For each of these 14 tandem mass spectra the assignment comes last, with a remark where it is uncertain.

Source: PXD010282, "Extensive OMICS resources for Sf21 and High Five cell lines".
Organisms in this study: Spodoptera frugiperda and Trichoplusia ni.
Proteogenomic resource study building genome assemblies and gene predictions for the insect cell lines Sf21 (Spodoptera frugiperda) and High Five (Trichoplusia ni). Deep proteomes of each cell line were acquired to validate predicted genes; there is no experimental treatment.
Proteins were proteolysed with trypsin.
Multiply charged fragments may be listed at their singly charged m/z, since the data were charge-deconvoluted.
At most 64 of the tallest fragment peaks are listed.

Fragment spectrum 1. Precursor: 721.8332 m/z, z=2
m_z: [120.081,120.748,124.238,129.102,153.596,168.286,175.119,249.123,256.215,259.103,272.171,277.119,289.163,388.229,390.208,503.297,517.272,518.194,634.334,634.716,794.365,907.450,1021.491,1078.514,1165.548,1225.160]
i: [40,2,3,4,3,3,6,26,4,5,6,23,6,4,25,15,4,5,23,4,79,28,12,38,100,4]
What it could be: {"FESGNLC(+57.02)MITGGR via the M+1 peak": "90%"}
Molecular formula: C59H96N18O20S2 | Residues whose order the peaks leave open: F1-E2
Labelled peaks: y11 (1165.548) | y7 (794.365) | immonium F (120.081) | y10 (1078.514) | y8 (907.450) | a2 (249.123) | y4 (390.208) | y6 (634.334) | b2 (277.119) | y5 (503.297) | y9 (1021.491) | y1 (175.119) | y3 (289.163) | internal SGN (259.103)

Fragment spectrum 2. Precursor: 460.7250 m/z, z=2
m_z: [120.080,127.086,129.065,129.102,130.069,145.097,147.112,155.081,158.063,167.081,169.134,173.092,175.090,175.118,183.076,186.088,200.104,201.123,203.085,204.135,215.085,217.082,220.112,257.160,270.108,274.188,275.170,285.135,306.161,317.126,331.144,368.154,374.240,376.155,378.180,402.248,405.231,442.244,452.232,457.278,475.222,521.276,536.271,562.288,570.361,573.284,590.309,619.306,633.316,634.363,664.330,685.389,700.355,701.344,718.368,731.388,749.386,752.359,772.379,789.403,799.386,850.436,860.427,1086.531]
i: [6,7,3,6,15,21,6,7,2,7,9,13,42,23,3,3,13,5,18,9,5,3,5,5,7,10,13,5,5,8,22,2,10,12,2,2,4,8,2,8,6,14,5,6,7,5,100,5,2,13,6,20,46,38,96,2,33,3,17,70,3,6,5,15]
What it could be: {"MAQMGQVR": "95%"}
Molecular formula: C36H65N13O11S2 | Mass error: -1.5 ppm | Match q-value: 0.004 | Species: Trichoplusia ni | Residues whose order the peaks leave open: M4-G5
Labelled peaks: y5 (590.309) | y6 (718.368) | y7 (789.403) | a2 (175.090) | y6-NH3 (701.344) | y1 (175.118) | b3 (331.144) | b2 (203.085) | y7-NH3 (772.379) | internal AQ (200.104) | y2 (274.188) | internal QMG (317.126) | y4-NH3 (442.244) | y5-NH3 (573.284) | y2-NH3 (257.160) | internal GQ (186.088) | y3 (402.248)

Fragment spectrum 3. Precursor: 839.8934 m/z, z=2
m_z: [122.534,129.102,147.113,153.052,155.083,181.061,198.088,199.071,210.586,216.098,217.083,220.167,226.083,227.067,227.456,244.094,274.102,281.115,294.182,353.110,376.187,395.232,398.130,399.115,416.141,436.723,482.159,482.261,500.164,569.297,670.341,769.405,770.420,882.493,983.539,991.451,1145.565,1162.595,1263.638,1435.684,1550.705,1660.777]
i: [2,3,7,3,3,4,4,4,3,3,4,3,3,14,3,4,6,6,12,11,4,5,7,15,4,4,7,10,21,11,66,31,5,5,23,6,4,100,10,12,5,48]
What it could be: unassigned

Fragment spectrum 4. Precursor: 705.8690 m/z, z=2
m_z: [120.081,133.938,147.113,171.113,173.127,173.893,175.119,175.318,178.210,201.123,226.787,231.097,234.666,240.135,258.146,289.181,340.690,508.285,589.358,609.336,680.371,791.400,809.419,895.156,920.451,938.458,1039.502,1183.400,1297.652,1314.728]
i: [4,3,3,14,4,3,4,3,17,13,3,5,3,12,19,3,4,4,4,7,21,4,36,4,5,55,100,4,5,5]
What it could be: no confident match

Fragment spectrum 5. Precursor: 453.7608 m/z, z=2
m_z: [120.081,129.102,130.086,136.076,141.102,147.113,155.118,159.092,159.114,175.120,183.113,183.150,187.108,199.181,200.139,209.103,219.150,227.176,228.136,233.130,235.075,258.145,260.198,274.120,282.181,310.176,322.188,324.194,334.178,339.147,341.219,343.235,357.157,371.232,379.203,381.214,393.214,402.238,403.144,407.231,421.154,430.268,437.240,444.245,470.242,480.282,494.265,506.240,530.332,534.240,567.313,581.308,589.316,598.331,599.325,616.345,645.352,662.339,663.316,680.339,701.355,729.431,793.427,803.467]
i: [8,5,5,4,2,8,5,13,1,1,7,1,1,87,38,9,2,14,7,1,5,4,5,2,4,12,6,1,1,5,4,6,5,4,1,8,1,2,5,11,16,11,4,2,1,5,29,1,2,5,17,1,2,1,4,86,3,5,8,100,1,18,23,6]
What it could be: {"IIWSM(+15.99)IK": "95%"}
Molecular formula: C43H71N9O10S | Mass error: +2.8 ppm | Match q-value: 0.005 | Residues whose order the peaks leave open: none
Labelled peaks: y5 (680.339) | a2 (199.181) | y5-CH4SO (616.345) | y4 (494.265) | y6 (793.427) | y6-CH4SO (729.431) | internal WSM(+15.99) (421.154) | b2 (227.176) | immonium W (159.092) | y4-CH4SO (430.268) | y3 (407.231) | y1 (147.113) | y5-NH3 (663.316) | y3-CH4SO (343.235) | y5-H2O (662.339) | y2 (260.198) | y1-H2O (129.102) | internal IWSM(+15.99) (534.240) | internal SM(+15.99) (235.075) | internal WSM(+15.99)-H2O (403.144) | y1-NH3 (130.086) | internal WS (274.120)

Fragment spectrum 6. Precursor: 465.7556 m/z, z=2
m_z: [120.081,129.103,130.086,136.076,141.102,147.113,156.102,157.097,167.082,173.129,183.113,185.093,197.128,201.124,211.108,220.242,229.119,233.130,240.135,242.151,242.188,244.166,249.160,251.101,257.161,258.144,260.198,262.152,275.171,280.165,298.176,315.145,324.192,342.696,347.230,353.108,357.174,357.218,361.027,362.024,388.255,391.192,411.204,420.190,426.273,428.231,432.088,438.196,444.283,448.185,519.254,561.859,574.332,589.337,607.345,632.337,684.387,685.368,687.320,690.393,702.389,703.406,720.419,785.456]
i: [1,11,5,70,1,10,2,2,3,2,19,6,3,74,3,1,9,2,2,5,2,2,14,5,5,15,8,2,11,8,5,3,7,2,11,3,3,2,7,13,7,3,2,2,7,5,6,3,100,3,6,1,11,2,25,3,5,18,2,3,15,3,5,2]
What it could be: {"DIQWIQK": "85%"}
Molecular formula: C43H67N11O12 | Mass error: -0.5 ppm | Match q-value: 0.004 | Residues whose order the peaks leave open: D1-I2
Labelled peaks: a2 (201.124) | y5-NH3 (685.368) | y5 (702.389) | y2-NH3 (258.144) | y4 (574.332) | y2 (275.171) | y1-H2O (129.103) | y1 (147.113) | b2 (229.119) | y3 (388.255) | internal IQW (428.231) | y1-NH3 (130.086) | y2-H2O (257.161) | b3 (357.174) | b2-H2O (211.108)

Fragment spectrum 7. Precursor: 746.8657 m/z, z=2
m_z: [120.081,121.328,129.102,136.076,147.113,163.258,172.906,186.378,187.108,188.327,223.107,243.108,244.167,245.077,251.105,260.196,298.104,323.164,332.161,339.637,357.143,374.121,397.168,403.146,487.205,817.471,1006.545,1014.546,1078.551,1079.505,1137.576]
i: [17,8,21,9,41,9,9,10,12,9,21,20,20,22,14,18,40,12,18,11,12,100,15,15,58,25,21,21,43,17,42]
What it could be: unassigned

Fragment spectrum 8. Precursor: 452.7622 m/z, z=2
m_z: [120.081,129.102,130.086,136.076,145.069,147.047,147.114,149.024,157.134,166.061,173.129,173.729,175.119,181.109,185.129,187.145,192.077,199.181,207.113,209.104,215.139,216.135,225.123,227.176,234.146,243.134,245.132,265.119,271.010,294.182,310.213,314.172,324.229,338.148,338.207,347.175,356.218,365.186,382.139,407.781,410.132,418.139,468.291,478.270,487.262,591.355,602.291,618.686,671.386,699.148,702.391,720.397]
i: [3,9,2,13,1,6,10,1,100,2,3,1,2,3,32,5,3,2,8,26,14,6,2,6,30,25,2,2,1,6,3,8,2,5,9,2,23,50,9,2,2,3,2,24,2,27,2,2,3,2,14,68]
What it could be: {"ALELIMSK": "95%"}
Molecular formula: C40H73N9O12S | Mass error: -0.1 ppm | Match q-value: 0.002 | Residues whose order the peaks leave open: A1-L2
Labelled peaks: a2 (157.134) | y6 (720.397) | y3 (365.186) | b2 (185.129) | y2 (234.146) | y5 (591.355) | internal LE (243.134) | y4 (478.270) | internal LEL (356.218) | y6-H2O (702.391) | internal LE-CO (215.139) | y1 (147.114) | y1-H2O (129.102) | internal LEL-H2O (338.207) | b3 (314.172) | internal LI (227.176) | y2-H2O (216.135) | b6 (671.386) | y3-H2O (347.175) | internal LE-H2O (225.123) | y1-NH3 (130.086) | internal ELIM (487.262) | internal LI-CO (199.181) | internal IM (245.132)

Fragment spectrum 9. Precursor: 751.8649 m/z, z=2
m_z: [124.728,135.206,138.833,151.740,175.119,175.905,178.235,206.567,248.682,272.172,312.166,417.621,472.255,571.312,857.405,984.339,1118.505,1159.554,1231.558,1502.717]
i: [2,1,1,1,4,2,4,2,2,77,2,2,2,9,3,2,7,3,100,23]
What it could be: not identified

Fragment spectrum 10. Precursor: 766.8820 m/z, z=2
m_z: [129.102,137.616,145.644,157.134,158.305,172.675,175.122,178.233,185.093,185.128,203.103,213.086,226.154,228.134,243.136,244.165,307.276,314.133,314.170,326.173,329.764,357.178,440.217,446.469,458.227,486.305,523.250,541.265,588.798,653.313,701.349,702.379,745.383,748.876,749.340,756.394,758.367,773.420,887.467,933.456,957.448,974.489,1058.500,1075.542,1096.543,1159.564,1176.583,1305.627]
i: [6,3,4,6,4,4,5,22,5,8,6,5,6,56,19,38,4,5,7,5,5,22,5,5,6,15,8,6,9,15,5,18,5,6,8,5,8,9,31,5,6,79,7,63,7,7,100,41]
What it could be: no peptide assigned

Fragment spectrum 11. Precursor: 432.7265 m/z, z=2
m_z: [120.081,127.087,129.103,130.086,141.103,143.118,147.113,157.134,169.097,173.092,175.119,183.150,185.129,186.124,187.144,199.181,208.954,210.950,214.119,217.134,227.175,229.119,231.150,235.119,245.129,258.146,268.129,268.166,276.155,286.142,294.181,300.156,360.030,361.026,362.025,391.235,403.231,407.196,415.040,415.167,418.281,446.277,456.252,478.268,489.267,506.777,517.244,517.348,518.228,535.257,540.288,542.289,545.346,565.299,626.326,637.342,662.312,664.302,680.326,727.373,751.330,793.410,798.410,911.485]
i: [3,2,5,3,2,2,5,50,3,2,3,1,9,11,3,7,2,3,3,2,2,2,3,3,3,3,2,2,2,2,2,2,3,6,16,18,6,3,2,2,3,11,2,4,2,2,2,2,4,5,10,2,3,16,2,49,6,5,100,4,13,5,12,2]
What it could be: {"AIDSSPFK": "99%"}
Molecular formula: C39H61N9O13 | Mass error: -0.5 ppm | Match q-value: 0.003 | Residues whose order the peaks leave open: none
Labelled peaks: y6 (680.326) | a2 (157.134) | y3 (391.235) | y5 (565.299) | b2 (185.129) | y6-H2O (662.312) | y1 (147.113) | y7 (793.410) | y1-H2O (129.103) | y4 (478.268) | immonium F (120.081) | y1-NH3 (130.086) | internal PF (245.129) | internal PF-CO (217.134) | y2 (294.181) | b3 (300.156) | internal ID (229.119)

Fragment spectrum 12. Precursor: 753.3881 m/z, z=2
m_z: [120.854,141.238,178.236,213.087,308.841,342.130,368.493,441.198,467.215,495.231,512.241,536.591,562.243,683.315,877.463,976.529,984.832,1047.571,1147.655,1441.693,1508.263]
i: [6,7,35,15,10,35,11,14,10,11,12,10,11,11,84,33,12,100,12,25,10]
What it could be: {"ETEVAVSSISNIEK": "60%"}
Labelled peaks: y10 (1047.571) | y8 (877.463) | b3-H2O (342.130) | y9 (976.529) | b2-H2O (213.087) | b4-H2O (441.198) | b5-H2O (512.241)

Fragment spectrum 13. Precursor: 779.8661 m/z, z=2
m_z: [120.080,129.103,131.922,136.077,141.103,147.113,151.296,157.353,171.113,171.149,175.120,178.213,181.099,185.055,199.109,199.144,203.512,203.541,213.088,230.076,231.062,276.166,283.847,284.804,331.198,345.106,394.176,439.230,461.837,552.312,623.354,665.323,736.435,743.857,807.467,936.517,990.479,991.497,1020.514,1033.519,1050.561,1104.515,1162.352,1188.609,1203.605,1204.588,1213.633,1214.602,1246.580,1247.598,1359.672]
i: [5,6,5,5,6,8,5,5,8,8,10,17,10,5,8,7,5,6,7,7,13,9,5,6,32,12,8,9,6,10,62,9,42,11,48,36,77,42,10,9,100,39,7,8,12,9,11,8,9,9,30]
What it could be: unidentified

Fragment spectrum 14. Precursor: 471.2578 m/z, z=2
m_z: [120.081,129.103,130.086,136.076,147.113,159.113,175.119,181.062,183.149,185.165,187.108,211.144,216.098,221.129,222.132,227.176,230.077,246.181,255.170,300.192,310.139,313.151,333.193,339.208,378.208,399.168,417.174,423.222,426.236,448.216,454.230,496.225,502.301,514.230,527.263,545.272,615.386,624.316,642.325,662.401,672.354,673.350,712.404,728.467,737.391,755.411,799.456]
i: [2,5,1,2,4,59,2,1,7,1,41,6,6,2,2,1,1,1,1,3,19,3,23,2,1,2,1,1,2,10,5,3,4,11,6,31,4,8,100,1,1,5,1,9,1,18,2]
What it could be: no peptide assigned